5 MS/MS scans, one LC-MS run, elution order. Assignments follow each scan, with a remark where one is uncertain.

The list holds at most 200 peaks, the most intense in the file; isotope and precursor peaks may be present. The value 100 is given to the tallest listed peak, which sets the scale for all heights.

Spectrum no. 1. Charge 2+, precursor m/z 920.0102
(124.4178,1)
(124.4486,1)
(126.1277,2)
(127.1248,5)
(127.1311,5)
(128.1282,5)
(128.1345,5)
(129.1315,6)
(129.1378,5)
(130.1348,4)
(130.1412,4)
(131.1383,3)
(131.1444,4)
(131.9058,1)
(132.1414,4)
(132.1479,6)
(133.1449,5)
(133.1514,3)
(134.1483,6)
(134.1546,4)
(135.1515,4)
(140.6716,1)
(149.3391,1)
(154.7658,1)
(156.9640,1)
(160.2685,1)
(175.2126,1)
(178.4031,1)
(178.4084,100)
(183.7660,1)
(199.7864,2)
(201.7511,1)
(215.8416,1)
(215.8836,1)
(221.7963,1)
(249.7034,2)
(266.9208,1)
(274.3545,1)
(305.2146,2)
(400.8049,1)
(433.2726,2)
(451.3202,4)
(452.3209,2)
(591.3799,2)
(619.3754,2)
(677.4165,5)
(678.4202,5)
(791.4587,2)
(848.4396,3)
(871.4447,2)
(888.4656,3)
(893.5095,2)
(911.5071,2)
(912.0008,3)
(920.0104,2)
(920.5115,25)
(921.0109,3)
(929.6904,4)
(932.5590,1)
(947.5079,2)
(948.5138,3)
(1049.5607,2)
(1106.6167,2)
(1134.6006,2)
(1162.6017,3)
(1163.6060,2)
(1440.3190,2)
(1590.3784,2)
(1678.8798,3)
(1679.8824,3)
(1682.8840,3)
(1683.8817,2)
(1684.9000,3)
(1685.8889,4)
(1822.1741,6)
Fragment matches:
451.3202: y1 +K(tmtpro)
677.4165: y3 +PE
791.4587: y4 +N
433.2726: b1 +(tmtpro)-Q
619.3754: b3 +SV
848.4396: b5 +DN
947.5079: b6 +V
1162.6017: b8 +TN
591.3799: a3
1134.6006: a8
920.0104: parent^2
305.2146: intact tag
126.1277: reporter ion
127.1248: reporter ion
127.1311: reporter ion
128.1282: reporter ion
128.1345: reporter ion
129.1315: reporter ion
129.1378: reporter ion
130.1348: reporter ion
130.1412: reporter ion
131.1383: reporter ion
131.1444: reporter ion
132.1414: reporter ion
132.1479: reporter ion
133.1449: reporter ion
133.1514: reporter ion
134.1483: reporter ion
134.1546: reporter ion
135.1515: reporter ion
452.3209: y1 iso1
678.4202: y3 iso1
1163.6060: b8 iso1
Interpretation: (tmtpro)-QSVDNVTNPEK(tmtpro), probable
Theoretical neutral mass: 1838.0031 Da
Explained intensity: 37%
Cleavages seen: 7 of 10
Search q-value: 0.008
Protein match: SR-related and CTD-associated factor 8 (SCAF8, Q9UPN6)
Precursor neutral mass: 1838.006 Da

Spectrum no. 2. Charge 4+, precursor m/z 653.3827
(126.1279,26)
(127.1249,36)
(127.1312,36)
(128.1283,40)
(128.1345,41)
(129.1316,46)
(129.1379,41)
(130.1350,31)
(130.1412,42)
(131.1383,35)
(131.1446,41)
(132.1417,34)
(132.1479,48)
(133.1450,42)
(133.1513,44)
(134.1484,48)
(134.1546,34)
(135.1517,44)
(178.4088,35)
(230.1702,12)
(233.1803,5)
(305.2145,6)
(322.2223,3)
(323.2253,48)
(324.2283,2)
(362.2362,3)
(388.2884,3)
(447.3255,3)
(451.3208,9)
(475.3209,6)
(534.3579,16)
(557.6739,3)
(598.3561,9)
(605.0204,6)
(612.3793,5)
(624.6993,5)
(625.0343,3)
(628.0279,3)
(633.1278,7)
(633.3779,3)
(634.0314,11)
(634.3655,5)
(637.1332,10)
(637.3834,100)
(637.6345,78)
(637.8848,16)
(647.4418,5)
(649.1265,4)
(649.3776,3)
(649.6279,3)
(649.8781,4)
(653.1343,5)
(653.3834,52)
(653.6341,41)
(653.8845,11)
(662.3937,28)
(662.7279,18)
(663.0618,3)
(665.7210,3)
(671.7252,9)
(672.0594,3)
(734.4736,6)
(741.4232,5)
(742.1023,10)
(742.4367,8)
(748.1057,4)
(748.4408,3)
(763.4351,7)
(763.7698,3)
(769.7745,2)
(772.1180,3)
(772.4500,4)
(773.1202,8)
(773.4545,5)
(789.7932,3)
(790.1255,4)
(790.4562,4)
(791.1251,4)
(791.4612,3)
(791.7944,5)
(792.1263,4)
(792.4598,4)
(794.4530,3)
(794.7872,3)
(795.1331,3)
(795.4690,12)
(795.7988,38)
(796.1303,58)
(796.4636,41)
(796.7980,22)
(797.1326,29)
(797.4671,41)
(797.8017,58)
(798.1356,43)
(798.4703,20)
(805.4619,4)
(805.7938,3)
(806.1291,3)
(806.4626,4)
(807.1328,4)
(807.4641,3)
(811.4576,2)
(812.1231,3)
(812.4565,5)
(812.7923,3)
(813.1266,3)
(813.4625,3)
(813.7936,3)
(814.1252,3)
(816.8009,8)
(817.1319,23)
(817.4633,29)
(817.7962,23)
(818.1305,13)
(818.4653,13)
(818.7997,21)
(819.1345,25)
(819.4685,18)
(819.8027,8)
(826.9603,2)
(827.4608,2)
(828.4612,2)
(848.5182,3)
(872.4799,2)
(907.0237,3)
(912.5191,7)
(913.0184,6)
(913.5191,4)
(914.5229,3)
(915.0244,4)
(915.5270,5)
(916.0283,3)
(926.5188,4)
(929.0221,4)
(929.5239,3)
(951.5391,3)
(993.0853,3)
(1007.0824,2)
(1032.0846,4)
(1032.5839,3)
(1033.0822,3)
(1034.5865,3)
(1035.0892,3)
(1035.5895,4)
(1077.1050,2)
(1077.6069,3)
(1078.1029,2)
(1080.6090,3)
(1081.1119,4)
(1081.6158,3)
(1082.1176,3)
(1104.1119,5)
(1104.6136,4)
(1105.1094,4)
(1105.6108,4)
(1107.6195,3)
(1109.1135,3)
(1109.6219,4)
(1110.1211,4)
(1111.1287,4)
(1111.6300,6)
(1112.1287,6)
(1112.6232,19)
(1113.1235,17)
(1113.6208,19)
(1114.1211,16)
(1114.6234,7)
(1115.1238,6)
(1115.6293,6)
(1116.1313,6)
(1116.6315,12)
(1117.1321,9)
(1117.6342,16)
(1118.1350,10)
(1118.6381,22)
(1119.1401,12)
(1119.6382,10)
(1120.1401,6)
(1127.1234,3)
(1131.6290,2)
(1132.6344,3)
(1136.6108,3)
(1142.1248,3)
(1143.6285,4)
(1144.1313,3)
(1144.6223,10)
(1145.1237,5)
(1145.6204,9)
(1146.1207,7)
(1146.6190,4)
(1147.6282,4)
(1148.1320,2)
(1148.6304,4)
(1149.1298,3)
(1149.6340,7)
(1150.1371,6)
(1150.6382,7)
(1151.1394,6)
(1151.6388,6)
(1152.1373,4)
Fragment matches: no ion series assigned
Interpretation: not identified
Precursor neutral mass: 2609.502 Da

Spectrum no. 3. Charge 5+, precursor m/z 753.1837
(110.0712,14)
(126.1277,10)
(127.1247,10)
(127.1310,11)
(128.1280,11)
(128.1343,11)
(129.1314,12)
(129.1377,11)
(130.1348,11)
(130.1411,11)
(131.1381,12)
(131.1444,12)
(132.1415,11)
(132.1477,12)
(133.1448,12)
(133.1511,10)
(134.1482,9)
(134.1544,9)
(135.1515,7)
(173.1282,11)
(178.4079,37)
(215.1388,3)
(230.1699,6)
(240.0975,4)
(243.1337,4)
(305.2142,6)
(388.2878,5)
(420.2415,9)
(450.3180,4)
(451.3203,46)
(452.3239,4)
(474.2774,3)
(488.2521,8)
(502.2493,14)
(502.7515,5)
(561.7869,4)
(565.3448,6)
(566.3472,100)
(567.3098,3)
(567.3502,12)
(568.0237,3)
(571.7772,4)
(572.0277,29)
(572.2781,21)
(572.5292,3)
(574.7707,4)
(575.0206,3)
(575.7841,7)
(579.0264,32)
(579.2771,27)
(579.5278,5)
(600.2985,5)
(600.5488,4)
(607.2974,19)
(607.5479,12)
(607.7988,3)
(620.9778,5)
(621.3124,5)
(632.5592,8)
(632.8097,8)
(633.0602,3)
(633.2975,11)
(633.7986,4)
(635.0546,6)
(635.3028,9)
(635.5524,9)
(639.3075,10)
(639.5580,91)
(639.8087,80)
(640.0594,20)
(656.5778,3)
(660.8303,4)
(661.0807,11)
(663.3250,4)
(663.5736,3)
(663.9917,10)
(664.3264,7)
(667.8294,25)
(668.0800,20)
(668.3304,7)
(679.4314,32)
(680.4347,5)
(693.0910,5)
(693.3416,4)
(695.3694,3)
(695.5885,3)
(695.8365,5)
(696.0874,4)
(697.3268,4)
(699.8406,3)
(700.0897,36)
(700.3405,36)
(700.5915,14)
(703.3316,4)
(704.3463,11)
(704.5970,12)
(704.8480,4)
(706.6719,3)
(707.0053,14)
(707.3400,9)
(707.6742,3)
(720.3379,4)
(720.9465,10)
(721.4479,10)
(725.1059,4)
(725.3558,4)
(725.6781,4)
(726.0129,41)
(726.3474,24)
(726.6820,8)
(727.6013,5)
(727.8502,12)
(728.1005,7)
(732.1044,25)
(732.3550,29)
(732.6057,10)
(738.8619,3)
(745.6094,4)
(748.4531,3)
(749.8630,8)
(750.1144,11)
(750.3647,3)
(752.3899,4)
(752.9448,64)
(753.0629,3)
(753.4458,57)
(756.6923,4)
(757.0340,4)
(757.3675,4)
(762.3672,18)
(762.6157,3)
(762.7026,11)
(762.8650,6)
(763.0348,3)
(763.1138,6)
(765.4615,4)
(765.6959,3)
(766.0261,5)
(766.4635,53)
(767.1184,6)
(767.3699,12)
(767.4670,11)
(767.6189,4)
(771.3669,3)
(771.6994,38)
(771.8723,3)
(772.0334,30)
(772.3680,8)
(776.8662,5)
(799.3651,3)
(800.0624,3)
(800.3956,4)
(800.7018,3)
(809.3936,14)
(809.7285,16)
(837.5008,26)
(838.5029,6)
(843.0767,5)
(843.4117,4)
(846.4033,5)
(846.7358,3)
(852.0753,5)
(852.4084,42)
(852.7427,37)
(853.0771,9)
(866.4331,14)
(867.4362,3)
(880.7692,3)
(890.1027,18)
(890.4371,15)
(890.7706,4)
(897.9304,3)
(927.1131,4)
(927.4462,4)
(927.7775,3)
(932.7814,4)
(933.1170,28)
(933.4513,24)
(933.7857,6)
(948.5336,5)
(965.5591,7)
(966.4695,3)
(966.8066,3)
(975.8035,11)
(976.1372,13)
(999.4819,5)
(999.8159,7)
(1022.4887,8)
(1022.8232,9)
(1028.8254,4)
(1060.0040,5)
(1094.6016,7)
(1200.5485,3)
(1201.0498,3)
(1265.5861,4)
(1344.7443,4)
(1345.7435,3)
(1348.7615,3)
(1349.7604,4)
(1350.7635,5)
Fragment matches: no ion series assigned
Interpretation: unidentified
Precursor neutral mass: 3760.882 Da

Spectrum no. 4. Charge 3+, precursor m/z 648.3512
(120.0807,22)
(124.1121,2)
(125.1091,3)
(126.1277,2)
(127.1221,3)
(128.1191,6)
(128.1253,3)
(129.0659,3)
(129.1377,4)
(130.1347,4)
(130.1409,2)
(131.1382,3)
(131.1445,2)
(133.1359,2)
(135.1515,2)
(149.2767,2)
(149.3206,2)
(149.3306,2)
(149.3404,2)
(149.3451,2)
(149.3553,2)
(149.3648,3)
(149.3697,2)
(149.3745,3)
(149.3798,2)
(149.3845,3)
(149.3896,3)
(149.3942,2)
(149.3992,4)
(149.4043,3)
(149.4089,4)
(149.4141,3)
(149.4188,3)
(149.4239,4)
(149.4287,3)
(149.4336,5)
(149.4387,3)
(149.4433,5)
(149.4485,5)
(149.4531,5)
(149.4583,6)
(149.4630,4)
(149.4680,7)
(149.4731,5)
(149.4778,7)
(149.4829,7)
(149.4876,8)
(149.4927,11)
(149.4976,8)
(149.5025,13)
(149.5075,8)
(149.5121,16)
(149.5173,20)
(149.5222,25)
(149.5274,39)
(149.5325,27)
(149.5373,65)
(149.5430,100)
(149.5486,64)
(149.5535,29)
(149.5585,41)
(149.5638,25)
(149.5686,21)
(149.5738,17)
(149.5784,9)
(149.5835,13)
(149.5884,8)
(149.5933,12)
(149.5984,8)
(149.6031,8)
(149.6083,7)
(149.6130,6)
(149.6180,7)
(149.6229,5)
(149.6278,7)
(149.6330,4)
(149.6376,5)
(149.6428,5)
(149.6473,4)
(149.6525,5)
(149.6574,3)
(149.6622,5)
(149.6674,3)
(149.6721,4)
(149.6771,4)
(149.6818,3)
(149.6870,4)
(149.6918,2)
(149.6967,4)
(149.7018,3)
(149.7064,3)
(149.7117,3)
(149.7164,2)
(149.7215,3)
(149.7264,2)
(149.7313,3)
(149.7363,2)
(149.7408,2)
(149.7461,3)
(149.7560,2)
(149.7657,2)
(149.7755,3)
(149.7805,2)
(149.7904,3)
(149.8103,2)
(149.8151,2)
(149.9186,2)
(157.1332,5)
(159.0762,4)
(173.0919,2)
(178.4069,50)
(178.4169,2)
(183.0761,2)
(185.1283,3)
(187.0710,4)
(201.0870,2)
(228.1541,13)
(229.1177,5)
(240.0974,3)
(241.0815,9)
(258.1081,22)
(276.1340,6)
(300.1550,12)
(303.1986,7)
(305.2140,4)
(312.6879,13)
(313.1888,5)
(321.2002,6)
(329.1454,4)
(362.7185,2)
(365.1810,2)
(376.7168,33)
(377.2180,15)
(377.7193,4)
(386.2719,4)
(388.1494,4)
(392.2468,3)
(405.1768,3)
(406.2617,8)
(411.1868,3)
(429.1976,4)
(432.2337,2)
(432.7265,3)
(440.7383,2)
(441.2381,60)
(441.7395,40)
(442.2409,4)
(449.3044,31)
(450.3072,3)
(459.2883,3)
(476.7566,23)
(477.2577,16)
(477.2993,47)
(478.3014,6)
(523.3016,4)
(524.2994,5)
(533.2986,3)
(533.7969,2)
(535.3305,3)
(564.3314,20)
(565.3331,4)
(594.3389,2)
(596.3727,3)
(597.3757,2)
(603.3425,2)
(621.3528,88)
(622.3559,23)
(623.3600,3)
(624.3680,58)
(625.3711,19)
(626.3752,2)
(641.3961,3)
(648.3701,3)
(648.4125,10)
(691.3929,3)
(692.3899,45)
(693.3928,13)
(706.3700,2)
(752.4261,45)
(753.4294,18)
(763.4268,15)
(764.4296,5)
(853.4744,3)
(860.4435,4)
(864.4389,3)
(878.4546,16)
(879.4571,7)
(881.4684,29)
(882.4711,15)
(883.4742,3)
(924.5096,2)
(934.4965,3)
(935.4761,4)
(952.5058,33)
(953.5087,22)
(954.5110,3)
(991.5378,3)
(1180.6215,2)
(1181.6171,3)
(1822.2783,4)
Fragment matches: no ion series assigned
Interpretation: none found
Precursor neutral mass: 1942.032 Da

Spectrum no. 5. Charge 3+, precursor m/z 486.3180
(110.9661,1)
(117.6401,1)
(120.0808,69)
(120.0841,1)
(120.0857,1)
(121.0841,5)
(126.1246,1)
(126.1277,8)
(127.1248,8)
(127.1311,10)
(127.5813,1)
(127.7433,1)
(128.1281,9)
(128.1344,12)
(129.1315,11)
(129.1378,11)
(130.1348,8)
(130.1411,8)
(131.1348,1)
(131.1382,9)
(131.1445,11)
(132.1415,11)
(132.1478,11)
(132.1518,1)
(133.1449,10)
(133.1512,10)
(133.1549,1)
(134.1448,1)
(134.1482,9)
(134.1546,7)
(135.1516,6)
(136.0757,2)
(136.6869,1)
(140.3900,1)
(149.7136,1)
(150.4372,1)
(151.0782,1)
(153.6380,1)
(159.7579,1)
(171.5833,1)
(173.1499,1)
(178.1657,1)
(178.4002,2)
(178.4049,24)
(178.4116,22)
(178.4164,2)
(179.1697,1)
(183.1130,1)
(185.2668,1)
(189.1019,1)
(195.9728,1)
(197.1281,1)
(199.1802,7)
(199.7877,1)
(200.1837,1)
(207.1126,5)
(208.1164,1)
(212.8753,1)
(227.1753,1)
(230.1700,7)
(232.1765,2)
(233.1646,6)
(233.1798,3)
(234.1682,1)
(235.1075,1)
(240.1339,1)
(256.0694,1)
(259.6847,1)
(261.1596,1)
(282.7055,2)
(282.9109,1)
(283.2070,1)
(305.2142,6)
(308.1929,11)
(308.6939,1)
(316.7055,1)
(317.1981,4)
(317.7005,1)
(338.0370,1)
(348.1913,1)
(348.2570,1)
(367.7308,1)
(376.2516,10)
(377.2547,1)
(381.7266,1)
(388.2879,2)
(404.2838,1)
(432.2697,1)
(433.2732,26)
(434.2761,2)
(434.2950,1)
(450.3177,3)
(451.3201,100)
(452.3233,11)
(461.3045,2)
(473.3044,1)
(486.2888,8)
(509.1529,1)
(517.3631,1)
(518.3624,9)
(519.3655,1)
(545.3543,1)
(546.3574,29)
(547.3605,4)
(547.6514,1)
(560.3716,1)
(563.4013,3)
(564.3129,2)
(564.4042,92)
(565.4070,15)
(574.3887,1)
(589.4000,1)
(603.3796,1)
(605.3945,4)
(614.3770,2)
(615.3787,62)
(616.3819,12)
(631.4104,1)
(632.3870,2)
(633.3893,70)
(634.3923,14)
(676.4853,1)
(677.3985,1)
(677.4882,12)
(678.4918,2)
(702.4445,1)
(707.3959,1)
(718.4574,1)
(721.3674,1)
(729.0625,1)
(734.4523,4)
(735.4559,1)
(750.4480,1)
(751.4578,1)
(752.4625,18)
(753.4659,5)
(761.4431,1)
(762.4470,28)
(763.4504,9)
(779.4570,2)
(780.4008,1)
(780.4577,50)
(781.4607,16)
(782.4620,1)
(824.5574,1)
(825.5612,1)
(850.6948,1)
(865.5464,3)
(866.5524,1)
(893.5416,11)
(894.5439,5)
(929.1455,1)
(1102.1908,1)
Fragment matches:
451.3201: y1 +K(tmtpro)
564.4042: y2 +I
282.7055: y2^2
677.4882: y3 +I
824.5574: y4 +F
376.2516: b1 +(tmtpro)-A
433.2732: b2 +G
546.3574: b3 +I
633.3893: b4 +S
780.4577: b5 +F
893.5416: b6 +I
434.2950: y1-17
615.3787: b4-18
762.4470: b5-18
348.2570: a1
518.3624: a3
605.3945: a4
752.4625: a5
865.5464: a6
199.1802: II-28 internal
207.1126: SF-28 internal
227.1753: II internal
233.1646: FI-28 internal
235.1075: SF internal
261.1596: FI internal
348.1913: ISF internal
120.0808: imm F
305.2142: intact tag
126.1246: reporter ion
126.1277: reporter ion
127.1248: reporter ion
127.1311: reporter ion
128.1281: reporter ion
128.1344: reporter ion
129.1315: reporter ion
129.1378: reporter ion
130.1348: reporter ion
130.1411: reporter ion
131.1348: reporter ion
131.1382: reporter ion
131.1445: reporter ion
132.1415: reporter ion
132.1478: reporter ion
132.1518: reporter ion
133.1449: reporter ion
133.1512: reporter ion
133.1549: reporter ion
134.1448: reporter ion
134.1482: reporter ion
134.1546: reporter ion
135.1516: reporter ion
121.0841: imm F iso1
200.1837: II-28 internal iso1
208.1164: SF-28 internal iso1
234.1682: FI-28 internal iso1
283.2070: y2^2 iso1
377.2547: b1 iso1
434.2761: b2 iso1
452.3233: y1 iso1
519.3655: a3 iso1
547.3605: b3 iso1
565.4070: y2 iso1
616.3819: b4-18 iso1
634.3923: b4 iso1
678.4918: y3 iso1
753.4659: a5 iso1
763.4504: b5-18 iso1
781.4607: b5 iso1
782.4620: b5 iso2
825.5612: y4 iso1
866.5524: a6 iso1
894.5439: b6 iso1
Interpretation: (tmtpro)-AGISFIIK(tmtpro), probable
Theoretical neutral mass: 1455.9310 Da
Explained intensity: 86%
Cleavages seen: 7 of 7
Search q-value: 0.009
Protein match: General transcription factor II-I (GTF2I, P78347)
Precursor neutral mass: 1455.932 Da

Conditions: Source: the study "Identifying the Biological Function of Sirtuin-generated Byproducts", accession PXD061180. Sample from Homo sapiens. Sample conditions: strain: HCT116; material: cell lysate; extract: soluble fraction after 48-58 °C heat gradient; multiplexed treatments: water control, O-acetyl-ADP-ribose, ADP-ribose, nicotinamide, NAD, AMP (1 mM each). For digestion, trypsin was used. Which instrument and fragmentation? Orbitrap Fusion Lumos and HCD.